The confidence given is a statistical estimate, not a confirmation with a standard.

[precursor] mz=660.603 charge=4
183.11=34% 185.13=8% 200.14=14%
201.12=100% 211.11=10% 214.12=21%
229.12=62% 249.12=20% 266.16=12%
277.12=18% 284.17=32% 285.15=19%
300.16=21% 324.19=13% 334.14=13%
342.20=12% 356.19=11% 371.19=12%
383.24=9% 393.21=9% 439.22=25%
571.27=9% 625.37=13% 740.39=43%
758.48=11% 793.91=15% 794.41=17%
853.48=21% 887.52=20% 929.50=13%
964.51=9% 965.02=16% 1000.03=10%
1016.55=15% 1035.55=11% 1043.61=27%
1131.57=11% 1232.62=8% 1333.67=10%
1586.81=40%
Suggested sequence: EVLDIAAAAAKPGVTTDYIDELVHK (99%)
PTMs: none
Formula: C118H191N29O39
Theoretical neutral mass: 2638.3854 Da
Cleavages seen: 15 of 24
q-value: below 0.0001
Source protein: Methionine aminopeptidase (FUG_LOCUS580675, A0A2H3FUC1)
Position in protein: 150-174
Observed mass: 2638.383 Da
Order not fixed by the main ion series: E1-V2, D4-I5, A8-K11, P12-V14, E21-L22, H24-K25
Annotation:
ion	m/z
y(2)	284.17
y(3)	383.24
y(5)	625.37
y(6)	740.39
y(7)	853.48
y(8)	1016.55
y(9)	1131.57
y(10)	1232.62
y(11)	1333.67
y(14)	1586.81
y(14)++	793.91
y(18)++	964.51
y(19)++	1000.03
y(20)++	1035.55
b(2)	229.12
b(3)	342.20
y(2)-H2O	266.16
b(2)-H2O	211.11
b(3)-H2O	324.19
b(4)-H2O	439.22
a(2)	201.12
int. IA	185.13
int. AK	200.14
int. AAA	214.12
int. DIA	300.16
int. DIAA	371.19
int. PGVTTD	571.27
y(14)++ isotope	794.41
y(18)++ isotope	965.02

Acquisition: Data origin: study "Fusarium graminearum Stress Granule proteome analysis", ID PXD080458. Sample source (organism): Fusarium graminearum. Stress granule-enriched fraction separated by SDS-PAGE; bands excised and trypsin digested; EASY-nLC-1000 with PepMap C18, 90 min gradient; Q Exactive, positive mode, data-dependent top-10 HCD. The sample: extract: stress granule-enriched fraction. Proteins were subjected to digestion with trypsin. For these measurements the instrument was Q Exactive.